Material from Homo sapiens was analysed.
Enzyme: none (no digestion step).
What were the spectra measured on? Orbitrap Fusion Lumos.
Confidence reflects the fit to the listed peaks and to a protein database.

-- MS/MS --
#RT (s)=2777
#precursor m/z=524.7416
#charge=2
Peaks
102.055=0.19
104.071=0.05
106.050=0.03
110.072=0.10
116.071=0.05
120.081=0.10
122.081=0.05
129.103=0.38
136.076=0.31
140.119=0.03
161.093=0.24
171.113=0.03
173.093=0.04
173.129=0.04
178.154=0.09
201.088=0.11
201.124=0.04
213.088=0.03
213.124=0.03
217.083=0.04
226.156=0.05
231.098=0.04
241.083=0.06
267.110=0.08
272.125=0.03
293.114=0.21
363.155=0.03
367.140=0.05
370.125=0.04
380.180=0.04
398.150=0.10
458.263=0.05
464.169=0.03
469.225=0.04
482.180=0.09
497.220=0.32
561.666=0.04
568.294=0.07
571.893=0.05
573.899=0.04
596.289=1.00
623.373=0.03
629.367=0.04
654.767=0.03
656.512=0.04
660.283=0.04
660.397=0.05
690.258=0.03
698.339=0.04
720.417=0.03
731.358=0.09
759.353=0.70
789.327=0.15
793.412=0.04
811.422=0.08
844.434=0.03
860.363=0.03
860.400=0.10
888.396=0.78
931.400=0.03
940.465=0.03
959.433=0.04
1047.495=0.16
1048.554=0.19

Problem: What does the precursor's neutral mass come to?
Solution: 1047.469 Da, calculated as (m/z − 1.00728) × 2.

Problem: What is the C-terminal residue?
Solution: The residue is alanine (A).

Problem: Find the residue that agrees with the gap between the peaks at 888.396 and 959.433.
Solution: The separation is 71.037, consistent with alanine (A) at residue mass 71.037.

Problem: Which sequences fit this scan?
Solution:
* HEMVVYEAA 0.99

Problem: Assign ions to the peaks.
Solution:
161.093: y2 +AA
267.110: b2 +HE
398.150: b3 +M
497.220: b4 +V
596.289: b5 +V
759.353: b6 +Y
380.180: b6++
888.396: b7 +E
959.433: b8 +A
272.125: y3-H2O
469.225: a4
568.294: a5
731.358: a6
860.400: a7
173.093: EA-CO internal
201.088: EA internal
293.114: YE internal
102.055: immonium E
110.072: immonium H
136.076: immonium Y